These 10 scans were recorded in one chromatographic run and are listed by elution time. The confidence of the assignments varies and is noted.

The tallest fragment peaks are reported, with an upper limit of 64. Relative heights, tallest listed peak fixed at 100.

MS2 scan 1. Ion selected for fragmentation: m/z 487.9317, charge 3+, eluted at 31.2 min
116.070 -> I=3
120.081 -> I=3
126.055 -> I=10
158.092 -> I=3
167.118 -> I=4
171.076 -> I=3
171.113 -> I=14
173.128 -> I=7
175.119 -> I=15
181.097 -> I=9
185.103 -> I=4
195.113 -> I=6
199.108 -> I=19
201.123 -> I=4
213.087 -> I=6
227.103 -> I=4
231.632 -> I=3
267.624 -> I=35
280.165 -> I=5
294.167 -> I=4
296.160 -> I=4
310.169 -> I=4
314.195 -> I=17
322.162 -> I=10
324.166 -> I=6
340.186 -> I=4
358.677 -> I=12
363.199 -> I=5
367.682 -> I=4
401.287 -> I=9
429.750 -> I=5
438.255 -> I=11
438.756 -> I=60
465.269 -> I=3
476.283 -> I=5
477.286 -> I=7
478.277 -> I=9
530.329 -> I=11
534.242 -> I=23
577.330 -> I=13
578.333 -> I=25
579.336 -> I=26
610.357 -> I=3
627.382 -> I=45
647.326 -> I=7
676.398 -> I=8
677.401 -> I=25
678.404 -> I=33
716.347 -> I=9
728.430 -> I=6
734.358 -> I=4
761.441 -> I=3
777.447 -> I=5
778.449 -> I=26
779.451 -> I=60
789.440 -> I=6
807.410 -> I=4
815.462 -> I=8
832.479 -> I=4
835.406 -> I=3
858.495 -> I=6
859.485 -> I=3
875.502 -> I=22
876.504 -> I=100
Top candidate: [Formyl]-RHPDLSTPELLR
Confidence: 80%
Runners-up: something else, 20%
Annotation: y1-NH3 (158.092), y1 (175.119), b1 (185.103), b4^2+ (267.624), a2 (294.167), y5^2+ (314.195), b2 (322.162), b5^2+ (324.166), PEL internal (340.186), b6-H2O^2+ (358.677), b6^2+ (367.682), y3 (401.287), y4 (530.329), b4 (534.242), y5-NH3 (610.357), y5 (627.382), b5 (647.326), b6-H2O (716.347), y6 (728.430), b6 (734.358), a7 (807.410), y7 (815.462), b7 (835.406)

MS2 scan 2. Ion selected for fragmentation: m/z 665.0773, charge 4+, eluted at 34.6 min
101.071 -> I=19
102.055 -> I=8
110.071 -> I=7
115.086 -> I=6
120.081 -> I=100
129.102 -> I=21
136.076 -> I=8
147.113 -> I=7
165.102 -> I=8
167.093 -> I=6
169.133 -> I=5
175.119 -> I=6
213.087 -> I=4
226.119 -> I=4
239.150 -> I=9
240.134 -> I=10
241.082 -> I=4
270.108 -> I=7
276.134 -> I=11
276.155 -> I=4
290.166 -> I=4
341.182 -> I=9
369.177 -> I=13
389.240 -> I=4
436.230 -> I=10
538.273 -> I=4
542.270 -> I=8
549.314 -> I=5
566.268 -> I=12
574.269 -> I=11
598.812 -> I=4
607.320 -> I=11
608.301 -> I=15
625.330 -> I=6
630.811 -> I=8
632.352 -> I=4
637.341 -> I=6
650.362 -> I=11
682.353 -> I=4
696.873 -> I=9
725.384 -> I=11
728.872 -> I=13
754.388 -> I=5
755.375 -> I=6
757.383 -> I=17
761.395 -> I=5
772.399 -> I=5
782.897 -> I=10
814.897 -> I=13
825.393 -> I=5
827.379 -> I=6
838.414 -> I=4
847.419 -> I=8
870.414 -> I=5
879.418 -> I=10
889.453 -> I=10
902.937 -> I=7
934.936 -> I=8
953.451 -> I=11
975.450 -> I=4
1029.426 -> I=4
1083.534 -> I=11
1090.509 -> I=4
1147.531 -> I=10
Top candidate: QKPDGVFQEDGPVIH[Carbamidomethyl]QEM[Oxidation]IGGFR
Confidence: 90%
Runners-up: none close
Explained intensity: 76%
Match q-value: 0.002
Protein's organism: Mus musculus
Annotation: a1 (101.071), immonium E (102.055), immonium H (110.071), b2-H2O^2+ (120.081), y1 (175.119), PD internal (213.087), b4-H2O^2+ (226.119), b2-H2O (239.150), b2-NH3 (240.134), PDG internal (270.108), FQ internal (276.134), KPD internal (341.182), PDGV internal (369.177), y4 (436.230), y9-CH4SO^2+ (542.270), y5 (549.314), y9^2+ (574.269), y10-CH4SO^2+ (598.812), b6-H2O (607.320), b6-NH3 (608.301), b6 (625.330), y10^2+ (630.811), y6-CH4SO (632.352), y12-CH4SO^2+ (696.873), y13-CH4SO^2+ (725.384), y12^2+ (728.872), b7-H2O (754.388), b7-NH3 (755.375), y13^2+ (757.383), y7-CH4SO (761.395), b7 (772.399), y14-CH4SO^2+ (782.897), y14^2+ (814.897), y7 (825.393), y15-CH4SO^2+ (847.419), y15-H2O^2+ (870.414), y15^2+ (879.418), y8-CH4SO (889.453), y16-NH3^2+ (934.936), y8 (953.451), y9-CH4SO (1083.534), y9 (1147.531)

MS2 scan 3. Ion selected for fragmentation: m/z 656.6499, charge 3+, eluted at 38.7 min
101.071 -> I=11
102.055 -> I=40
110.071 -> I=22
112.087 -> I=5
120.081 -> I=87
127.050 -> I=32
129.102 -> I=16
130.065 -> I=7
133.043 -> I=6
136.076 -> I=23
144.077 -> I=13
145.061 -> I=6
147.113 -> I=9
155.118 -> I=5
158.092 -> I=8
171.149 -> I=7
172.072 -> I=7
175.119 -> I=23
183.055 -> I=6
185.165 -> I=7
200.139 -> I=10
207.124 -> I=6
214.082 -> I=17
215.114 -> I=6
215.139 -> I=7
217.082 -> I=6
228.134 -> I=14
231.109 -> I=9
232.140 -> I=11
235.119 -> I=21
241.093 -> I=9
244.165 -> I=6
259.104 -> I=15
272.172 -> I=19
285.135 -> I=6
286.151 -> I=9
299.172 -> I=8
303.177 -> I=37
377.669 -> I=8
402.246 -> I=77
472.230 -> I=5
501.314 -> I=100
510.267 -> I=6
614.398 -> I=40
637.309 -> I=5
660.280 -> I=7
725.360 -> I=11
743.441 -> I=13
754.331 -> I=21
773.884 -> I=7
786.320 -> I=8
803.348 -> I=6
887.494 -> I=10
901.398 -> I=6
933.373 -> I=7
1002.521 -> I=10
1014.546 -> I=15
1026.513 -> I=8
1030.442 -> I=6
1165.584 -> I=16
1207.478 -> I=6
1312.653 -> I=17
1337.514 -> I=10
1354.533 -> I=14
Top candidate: [Carbamidomethyl]-NSYPHFYDGSEIVVAGR
Confidence: 90%
Runners-up: none close
Explained intensity: 77%
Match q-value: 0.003
Protein's organism: Mus musculus
Annotation: immonium E (102.055), immonium H (110.071), immonium R-NH3 (112.087), immonium F (120.081), GS-H2O internal (127.050), immonium Y (136.076), a1 (144.077), GS internal (145.061), y1-NH3 (158.092), b1 (172.072), y1 (175.119), PH-CO internal (207.124), y2-NH3 (215.114), SE internal (217.082), VAG internal (228.134), a2 (231.109), y2 (232.140), PH internal (235.119), b2-H2O (241.093), b2 (259.104), HF internal (285.135), y3-NH3 (286.151), y3 (303.177), y4 (402.246), y5 (501.314), y6 (614.398), PHFYD internal (660.280), y13^2+ (725.360), y7 (743.441), y14^2+ (773.884), b6-NH3 (786.320), b6 (803.348), y9 (887.494), y10 (1002.521), y11 (1165.584), b10-H2O (1207.478), y12 (1312.653), b11-NH3 (1337.514), b11 (1354.533)

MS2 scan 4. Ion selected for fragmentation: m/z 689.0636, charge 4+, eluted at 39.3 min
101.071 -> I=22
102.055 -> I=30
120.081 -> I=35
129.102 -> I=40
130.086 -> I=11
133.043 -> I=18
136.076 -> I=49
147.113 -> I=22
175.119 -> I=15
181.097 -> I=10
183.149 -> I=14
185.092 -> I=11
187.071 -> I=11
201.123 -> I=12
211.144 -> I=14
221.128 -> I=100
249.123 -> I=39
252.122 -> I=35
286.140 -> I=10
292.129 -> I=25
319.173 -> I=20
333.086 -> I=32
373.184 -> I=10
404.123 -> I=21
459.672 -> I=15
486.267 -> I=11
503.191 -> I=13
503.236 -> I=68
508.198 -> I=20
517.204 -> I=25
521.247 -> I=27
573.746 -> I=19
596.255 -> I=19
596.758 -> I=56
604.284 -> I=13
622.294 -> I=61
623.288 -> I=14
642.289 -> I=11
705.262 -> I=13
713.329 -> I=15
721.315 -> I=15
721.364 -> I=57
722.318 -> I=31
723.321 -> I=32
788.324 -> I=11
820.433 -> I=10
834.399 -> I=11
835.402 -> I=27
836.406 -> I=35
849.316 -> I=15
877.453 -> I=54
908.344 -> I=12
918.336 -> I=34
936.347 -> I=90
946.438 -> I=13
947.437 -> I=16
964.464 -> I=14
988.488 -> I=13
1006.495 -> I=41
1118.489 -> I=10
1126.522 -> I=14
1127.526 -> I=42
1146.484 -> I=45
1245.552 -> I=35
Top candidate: DTC[Carbamidomethyl]RGDSGSPLVC[Carbamidomethyl]GDAVEGVVTW[Oxidation]GSR
Confidence: 90%
Runners-up: none close
Explained intensity: 54%
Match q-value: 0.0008
Protein's organism: Mus musculus
Annotation: immonium E (102.055), immonium C(cam) (133.043), y1 (175.119), PL-CO internal (183.149), SP internal (185.092), DA internal (187.071), VT internal (201.123), PL internal (211.144), y4-H2O^2+ (252.122), DAV internal (286.140), y3 (319.173), C[Carbamidomethyl]GD internal (333.086), C[Carbamidomethyl]GDA internal (404.123), b9-H2O^2+ (459.672), y4-H2O (503.236), b10-H2O^2+ (508.198), b10^2+ (517.204), y4 (521.247), b11^2+ (573.746), y5-H2O (604.284), y5 (622.294), PLVC[Carbamidomethyl]GD internal (642.289), b6 (705.262), y6 (721.364), y7 (820.433), b8 (849.316), y8 (877.453), b9-H2O (918.336), b9 (936.347), y9-H2O (988.488), y9 (1006.495), a11 (1118.489), b11 (1146.484), b12 (1245.552)

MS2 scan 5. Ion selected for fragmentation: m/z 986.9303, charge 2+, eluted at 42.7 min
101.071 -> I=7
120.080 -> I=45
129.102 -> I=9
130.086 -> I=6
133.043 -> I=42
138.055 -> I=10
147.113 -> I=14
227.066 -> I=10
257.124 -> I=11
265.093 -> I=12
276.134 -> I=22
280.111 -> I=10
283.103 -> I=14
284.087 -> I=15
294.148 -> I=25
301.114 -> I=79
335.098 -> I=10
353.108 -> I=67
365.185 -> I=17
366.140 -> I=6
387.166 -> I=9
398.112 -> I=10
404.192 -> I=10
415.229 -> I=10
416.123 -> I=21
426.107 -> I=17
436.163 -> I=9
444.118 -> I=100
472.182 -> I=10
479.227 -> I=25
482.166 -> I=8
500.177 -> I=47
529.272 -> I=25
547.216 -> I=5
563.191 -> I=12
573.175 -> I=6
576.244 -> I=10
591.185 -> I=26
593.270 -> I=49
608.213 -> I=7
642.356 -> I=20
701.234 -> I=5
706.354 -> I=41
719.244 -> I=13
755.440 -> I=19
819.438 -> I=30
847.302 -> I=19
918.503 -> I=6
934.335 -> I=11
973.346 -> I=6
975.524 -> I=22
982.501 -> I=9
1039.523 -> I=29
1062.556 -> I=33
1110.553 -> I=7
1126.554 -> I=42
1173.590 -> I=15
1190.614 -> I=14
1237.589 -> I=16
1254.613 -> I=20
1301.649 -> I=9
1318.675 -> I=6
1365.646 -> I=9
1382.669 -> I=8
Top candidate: EN[Ammonia-loss]GC[Carbamidomethyl]FQQSGYLLNNAM[Oxidation]K
Confidence: 70%
Runners-up: something else, 30%
Annotation: immonium Q (101.071), immonium F (120.080), y1-H2O (129.102), y1-NH3 (130.086), immonium C(cam) (133.043), y1 (147.113), b2 (227.066), QQ internal (257.124), FQ internal (276.134), b3 (284.087), y2 (294.148), y3 (365.185), FQQ internal (404.192), y4-CH4SO (415.229), a4 (416.123), b4-H2O (426.107), C[Carbamidomethyl]FQ internal (436.163), b4 (444.118), y4 (479.227), y5-CH4SO (529.272), a5 (563.191), b5-H2O (573.175), y5-NH3 (576.244), b5 (591.185), y5 (593.270), y6-CH4SO (642.356), b6-H2O (701.234), y6 (706.354), b6 (719.244), y7-CH4SO (755.440), y7 (819.438), b7 (847.302), y8-CH4SO (918.503), b8 (934.335), b9-H2O (973.346), y9-CH4SO (975.524), y8 (982.501), y9 (1039.523), y10-CH4SO (1062.556), y10 (1126.554), y11-CH4SO (1190.614), y11-NH3 (1237.589), y11 (1254.613), y12-CH4SO (1318.675), y12-NH3 (1365.646), y12 (1382.669)

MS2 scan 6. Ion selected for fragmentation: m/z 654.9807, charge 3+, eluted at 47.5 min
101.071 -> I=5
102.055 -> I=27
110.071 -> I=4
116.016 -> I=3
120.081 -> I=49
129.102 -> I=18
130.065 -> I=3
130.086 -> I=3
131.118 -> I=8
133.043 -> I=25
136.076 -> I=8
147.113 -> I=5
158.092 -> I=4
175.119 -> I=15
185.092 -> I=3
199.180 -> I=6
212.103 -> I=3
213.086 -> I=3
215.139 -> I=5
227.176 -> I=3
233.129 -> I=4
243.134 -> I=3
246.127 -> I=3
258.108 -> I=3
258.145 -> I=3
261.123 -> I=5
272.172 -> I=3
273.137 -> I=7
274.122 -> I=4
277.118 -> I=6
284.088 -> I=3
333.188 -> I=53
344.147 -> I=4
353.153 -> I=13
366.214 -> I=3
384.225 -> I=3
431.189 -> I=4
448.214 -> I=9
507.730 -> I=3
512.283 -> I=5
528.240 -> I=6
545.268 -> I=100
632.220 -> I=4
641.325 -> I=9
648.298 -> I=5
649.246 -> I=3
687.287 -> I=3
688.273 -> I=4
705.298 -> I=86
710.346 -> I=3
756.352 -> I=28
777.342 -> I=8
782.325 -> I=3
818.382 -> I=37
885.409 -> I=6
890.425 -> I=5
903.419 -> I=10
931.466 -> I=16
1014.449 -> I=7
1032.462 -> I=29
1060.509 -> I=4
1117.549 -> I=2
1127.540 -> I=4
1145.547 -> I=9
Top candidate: [Formyl]-NLKQEDFELLC[Carbamidomethyl]PDGTR
Confidence: 80%
Runners-up: NLK[Formyl]QEDFELLC[Carbamidomethyl]PDGTR, 5%; something else, 15%
Localization is not certain.
Annotation, taking the likeliest candidate: immonium Q (101.071), immonium E (102.055), immonium F (120.081), immonium C(cam) (133.043), y1-NH3 (158.092), y1 (175.119), PD-CO internal (185.092), LL-CO internal (199.180), PD internal (213.086), EL-CO internal (215.139), LL internal (227.176), EL internal (243.134), LC[Carbamidomethyl]-CO internal (246.127), QE internal (258.108), y5^2+ (273.137), LC[Carbamidomethyl] internal (274.122), FE internal (277.118), y3 (333.188), y6-H2O^2+ (344.147), y6^2+ (353.153), b3-H2O (366.214), b3 (384.225), y4-NH3 (431.189), y4 (448.214), b8-H2O^2+ (507.730), b4 (512.283), y5-NH3 (528.240), y5 (545.268), b5 (641.325), y6-H2O (687.287), y6-NH3 (688.273), y6 (705.298), b6 (756.352), y7 (818.382), b7-H2O (885.409), b7 (903.419), y8 (931.466), b8-H2O (1014.449), b8 (1032.462), y9 (1060.509), a9 (1117.549), b9-H2O (1127.540), b9 (1145.547)

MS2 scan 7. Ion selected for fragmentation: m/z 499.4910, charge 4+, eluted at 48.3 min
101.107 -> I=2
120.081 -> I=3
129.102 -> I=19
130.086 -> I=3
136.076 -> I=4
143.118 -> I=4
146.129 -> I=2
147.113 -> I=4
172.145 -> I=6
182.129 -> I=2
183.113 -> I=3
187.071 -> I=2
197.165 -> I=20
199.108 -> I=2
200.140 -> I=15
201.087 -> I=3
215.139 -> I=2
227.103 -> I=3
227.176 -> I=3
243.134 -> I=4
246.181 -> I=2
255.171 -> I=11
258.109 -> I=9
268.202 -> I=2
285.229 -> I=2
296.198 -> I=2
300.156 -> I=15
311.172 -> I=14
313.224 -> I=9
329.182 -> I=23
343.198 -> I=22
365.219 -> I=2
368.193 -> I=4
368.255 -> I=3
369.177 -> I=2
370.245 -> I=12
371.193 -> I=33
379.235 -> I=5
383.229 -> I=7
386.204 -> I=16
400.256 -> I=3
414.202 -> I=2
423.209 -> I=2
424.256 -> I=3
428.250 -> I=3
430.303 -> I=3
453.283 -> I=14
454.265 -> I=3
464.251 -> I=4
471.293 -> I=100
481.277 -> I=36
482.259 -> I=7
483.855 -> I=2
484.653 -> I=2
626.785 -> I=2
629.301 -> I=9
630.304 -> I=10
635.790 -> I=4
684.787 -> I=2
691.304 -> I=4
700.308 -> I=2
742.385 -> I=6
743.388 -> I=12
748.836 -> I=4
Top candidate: KAEGIPEFYDYDVALVK with a calcium ion in place of two protons (+37.947 Da); the site is not settled
Confidence: 90%
Runners-up: none close
Annotation: a1 (101.107), immonium F (120.081), y1-H2O (129.102), y1-NH3 (130.086), immonium Y (136.076), y1 (147.113), a2 (172.145), b2-H2O (182.129), b2-NH3 (183.113), b2 (200.140), y2 (246.181), AEG internal (258.109), EGI internal (300.156), b3-H2O (311.172), b3 (329.182), b4-H2O (368.193), b4-NH3 (369.177), AEGI internal (371.193), b4 (386.204), y7-H2O^2+ (414.202), y7^2+ (423.209), y4 (430.303), b5-H2O (481.277), b5-NH3 (482.259), y10-H2O^2+ (626.785), y10^2+ (635.790), y11-H2O^2+ (691.304), y11^2+ (700.308), y12^2+ (748.836)

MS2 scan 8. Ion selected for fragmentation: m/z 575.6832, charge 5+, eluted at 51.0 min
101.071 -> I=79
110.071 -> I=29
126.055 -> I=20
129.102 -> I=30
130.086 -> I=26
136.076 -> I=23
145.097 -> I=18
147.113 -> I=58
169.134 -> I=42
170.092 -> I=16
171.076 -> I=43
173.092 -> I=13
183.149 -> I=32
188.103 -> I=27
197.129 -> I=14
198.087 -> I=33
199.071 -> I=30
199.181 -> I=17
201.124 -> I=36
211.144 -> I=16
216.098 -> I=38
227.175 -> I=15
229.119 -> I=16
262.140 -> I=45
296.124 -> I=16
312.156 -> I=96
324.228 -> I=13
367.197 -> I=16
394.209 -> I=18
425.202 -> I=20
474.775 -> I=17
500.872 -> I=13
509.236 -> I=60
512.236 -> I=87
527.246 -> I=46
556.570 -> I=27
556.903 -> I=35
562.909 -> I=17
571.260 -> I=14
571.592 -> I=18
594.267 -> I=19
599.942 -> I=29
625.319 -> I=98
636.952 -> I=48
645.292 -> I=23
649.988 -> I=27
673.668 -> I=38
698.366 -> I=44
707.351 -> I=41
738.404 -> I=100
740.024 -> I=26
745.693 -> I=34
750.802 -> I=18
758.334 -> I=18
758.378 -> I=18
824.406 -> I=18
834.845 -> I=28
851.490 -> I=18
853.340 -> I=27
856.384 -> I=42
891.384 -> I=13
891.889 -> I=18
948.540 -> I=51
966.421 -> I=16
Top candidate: QSPVDIDTATAQHDPALQPLLISYDK + a calcium ion in place of two protons (+37.947 Da) (site open)
Confidence: 90%
Runners-up: none close
Annotation: a1 (101.071), immonium H (110.071), y1-H2O (129.102), y1-NH3 (130.086), immonium Y (136.076), TA-CO internal (145.097), y1 (147.113), PV-CO internal (169.134), TA internal (173.092), PL-CO internal (183.149), a2 (188.103), PV internal (197.129), b2-H2O (198.087), b2-NH3 (199.071), LL-CO internal (199.181), IS internal (201.124), PL internal (211.144), b2 (216.098), LL internal (227.175), DI internal (229.119), y2 (262.140), b3-NH3 (296.124), PVD internal (312.156), PLL internal (324.228), b4-H2O (394.209), y3 (425.202), y8^2+ (474.775), b5-H2O (509.236), y4 (512.236), b5 (527.246), y5 (625.319), y17^3+ (649.988), y18^3+ (673.668), y19^3+ (707.351), y6 (738.404), y20^3+ (745.693), b14-NH3^2+ (750.802), y14^2+ (824.406), b16-NH3^2+ (834.845), y7 (851.490), b17-NH3^2+ (891.384), b17-NH3^2+ 13C (891.889), y8 (948.540)

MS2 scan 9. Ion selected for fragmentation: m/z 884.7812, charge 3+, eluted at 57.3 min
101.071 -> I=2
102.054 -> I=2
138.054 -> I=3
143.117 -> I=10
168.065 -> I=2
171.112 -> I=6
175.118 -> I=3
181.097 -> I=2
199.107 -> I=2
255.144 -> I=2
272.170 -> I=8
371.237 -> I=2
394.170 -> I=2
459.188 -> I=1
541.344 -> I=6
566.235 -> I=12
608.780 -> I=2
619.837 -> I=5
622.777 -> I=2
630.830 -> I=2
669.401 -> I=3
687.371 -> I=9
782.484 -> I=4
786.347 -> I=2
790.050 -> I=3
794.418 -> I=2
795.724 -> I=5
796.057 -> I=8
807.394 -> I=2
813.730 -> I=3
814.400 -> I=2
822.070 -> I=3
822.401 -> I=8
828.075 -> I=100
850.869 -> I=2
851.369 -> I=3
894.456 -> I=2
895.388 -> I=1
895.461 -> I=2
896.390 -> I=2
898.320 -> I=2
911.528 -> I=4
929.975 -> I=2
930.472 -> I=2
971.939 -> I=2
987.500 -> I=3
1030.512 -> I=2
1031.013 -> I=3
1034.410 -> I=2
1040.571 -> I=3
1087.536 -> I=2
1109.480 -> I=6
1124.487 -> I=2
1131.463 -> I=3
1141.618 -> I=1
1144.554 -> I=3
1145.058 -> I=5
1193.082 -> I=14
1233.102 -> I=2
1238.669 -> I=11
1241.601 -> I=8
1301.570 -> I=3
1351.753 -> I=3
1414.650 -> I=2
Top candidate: AVPPNNSNAAEVDLPTEELQGLVPR, carrying a sodium ion in place of a proton (+21.982 Da) at an undetermined site
Confidence: 90%
Runners-up: none close
Protein's organism: Mus musculus
Annotation: immonium Q (101.071), immonium E (102.054), a2 (143.117), b2 (171.112), y1 (175.118), y2-NH3 (255.144), y2 (272.170), y3 (371.237), y5 (541.344), y11^2+ (619.837), y6 (669.401), y7 (782.484), y14^2+ (794.418), y22^3+ (795.724), y22^3+ 13C (796.057), y23^3+ (828.075), y16^2+ (894.456), y8 (911.528), y17^2+ (929.975), y17^2+ 13C (930.472), y19^2+ (1030.512), y19^2+ 13C (1031.013), y9 (1040.571), y20^2+ (1087.536), y10 (1141.618), y21^2+ (1144.554), y21^2+ 13C (1145.058), y22^2+ (1193.082), y23-NH3^2+ (1233.102), y11 (1238.669), y23^2+ (1241.601), b13 (1301.570), y12 (1351.753), b14 (1414.650)

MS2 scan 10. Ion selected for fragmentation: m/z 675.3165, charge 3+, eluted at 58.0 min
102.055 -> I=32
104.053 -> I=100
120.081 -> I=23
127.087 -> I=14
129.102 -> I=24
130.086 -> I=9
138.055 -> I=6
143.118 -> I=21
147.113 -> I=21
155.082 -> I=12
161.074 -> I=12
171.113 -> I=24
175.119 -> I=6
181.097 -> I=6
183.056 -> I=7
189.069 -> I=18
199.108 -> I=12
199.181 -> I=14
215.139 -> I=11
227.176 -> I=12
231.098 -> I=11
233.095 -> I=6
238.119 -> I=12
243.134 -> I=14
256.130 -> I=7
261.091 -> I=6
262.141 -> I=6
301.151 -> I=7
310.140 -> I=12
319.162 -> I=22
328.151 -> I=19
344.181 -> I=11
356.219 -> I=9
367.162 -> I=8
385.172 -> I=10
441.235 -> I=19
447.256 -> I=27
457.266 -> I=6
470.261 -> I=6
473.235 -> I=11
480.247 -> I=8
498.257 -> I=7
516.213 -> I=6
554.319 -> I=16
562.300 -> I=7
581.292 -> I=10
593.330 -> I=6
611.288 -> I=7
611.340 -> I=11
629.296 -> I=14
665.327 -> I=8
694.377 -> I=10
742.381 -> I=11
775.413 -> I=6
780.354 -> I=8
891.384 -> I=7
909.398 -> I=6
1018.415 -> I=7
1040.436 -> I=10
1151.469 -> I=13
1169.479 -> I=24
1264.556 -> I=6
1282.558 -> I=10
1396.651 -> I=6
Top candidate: MGPTELLIEMEDW[Dioxidation]KGDK
Confidence: 90%
Runners-up: none close
Explained intensity: 80%
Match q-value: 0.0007
Protein's organism: Mus musculus
Annotation: immonium E (102.055), immonium M (104.053), GP-CO internal (127.087), y1-H2O (129.102), y1-NH3 (130.086), y1 (147.113), GP internal (155.082), a2 (161.074), PT-CO internal (171.113), PT-H2O internal (181.097), b2 (189.069), PT internal (199.108), LL-CO internal (199.181), EL-CO internal (215.139), LL internal (227.176), TE internal (231.098), EM-CO internal (233.095), GPT-H2O internal (238.119), EL internal (243.134), GPT internal (256.130), EM internal (261.091), y2 (262.141), y3-H2O (301.151), PTE-H2O internal (310.140), y3 (319.162), PTE internal (328.151), TEL internal (344.181), ELL internal (356.219), GPTE internal (385.172), PTEL internal (441.235), y4 (447.256), TELL internal (457.266), b5 (516.213), PTELL internal (554.319), b6-H2O (611.288), b6 (629.296), y5 (665.327), b7 (742.381), y6 (780.354), y7-H2O (891.384), y7 (909.398), y8 (1040.436), y9-H2O (1151.469), y9 (1169.479), y10-H2O (1264.556), y10 (1282.558)

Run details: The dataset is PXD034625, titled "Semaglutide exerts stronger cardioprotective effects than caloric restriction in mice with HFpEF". The sample was obtained from Mus musculus. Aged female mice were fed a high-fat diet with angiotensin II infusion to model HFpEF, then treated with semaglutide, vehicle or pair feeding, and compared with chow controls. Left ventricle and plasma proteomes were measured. Protein cleavage by trypsin. These are HCD spectra.